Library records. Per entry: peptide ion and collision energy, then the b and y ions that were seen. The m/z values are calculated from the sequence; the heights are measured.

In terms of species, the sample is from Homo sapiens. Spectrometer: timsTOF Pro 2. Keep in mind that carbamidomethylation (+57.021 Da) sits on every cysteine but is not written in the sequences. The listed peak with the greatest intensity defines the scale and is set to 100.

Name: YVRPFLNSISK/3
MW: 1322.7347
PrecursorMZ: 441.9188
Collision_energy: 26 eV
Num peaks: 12
234.145 62 y2
419.240 42 b3
434.261 50 y4
516.293 51 b4
531.309 100 y9++
545.806 5 b9++
548.304 61 y5
580.843 82 y10++
663.361 56 b5
776.445 16 b6
890.488 42 b7
905.509 30 y8

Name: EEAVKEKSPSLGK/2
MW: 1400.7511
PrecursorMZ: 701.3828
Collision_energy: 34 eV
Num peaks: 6
501.303 63 y5
588.335 64 y6
716.430 100 y7
845.473 45 y8
973.568 46 y9
1072.636 37 y10

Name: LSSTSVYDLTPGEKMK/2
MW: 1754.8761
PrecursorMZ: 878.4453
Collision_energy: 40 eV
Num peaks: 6
406.248 66 y3
575.304 39 b6
689.365 100 y6
790.413 50 y7
966.478 75 b9
1280.656 38 y11

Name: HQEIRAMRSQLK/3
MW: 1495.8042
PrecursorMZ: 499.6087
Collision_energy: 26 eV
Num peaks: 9
260.197 70 y2
368.198 59 b6++
395.167 54 b3
551.829 100 y9++
555.285 45 b9++
616.351 61 y10++
664.353 61 b5
680.380 93 y11++
833.466 18 y7

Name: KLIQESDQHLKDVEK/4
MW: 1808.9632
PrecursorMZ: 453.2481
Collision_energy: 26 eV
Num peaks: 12
276.155 24 y2
375.224 43 y3
434.748 58 y7++
490.251 83 y4
498.777 68 y8++
556.291 100 y9++
599.807 78 y10++
612.372 71 b5
618.346 72 y5
664.328 75 y11++
731.430 31 y6
868.489 52 y7

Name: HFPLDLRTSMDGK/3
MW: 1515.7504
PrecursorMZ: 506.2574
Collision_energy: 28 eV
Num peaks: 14
285.135 100 b2
319.161 55 y3
454.237 71 y8++
511.750 47 y9++
534.285 69 b9++
537.234 33 y5
610.298 61 b5
616.819 76 y11++
657.319 56 b11++
690.353 63 y12++
723.382 44 b6
907.467 32 y8
1022.494 53 y9
1135.578 39 y10

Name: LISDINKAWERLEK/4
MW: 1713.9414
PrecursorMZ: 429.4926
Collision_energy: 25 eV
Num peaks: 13
227.175 82 b2
530.301 100 y8++
545.341 77 y4
587.322 70 y9++
643.864 99 y10++
656.361 66 b6
674.383 47 y5
744.894 94 y12++
860.462 82 y6
931.500 41 y7
1041.573 49 b9
1059.595 79 y8
1173.637 44 y9

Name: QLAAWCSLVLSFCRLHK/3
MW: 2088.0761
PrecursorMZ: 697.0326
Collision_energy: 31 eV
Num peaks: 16
313.187 64 b3
384.224 48 b4
580.324 75 y9++
680.382 55 y11++
713.388 46 y5
760.397 100 y12++
817.366 31 b7
853.437 81 y13++
860.456 32 y6
888.955 35 y14++
924.474 66 y15++
930.450 35 b8
947.488 12 y7
971.993 50 b16++
1060.572 20 y8
1159.641 31 y9

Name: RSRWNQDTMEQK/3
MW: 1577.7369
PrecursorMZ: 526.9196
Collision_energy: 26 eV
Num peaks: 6
400.242 43 b3
472.228 45 b7++
522.752 54 b8++
588.272 82 b9++
652.794 100 b10++
716.823 83 b11++

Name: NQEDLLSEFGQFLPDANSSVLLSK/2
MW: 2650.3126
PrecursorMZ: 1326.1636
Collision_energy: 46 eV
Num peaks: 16
460.313 58 y4
600.262 66 b5
646.413 72 y6
713.346 80 b6
733.445 48 y7
847.488 42 y8
929.421 29 b8
1076.490 58 b9
1130.605 71 y11
1133.511 20 b10
1243.689 54 y12
1261.570 100 b11
1390.758 30 y13
1408.638 28 b12
1521.722 62 b13
1618.775 18 b14

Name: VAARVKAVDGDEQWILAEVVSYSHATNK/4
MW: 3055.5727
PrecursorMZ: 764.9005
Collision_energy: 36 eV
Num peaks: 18
433.241 73 y4
455.777 78 b9++
570.299 50 y5
606.323 65 b12++
625.414 84 b6
670.352 70 b13++
763.392 88 b14++
766.409 79 y14++
819.934 95 b15++
820.395 55 y7
859.449 60 y15++
907.427 40 y8
967.568 72 b10
976.515 100 b18++
1006.495 34 y9
1082.595 65 b11
1105.564 56 y10
1131.537 56 y20++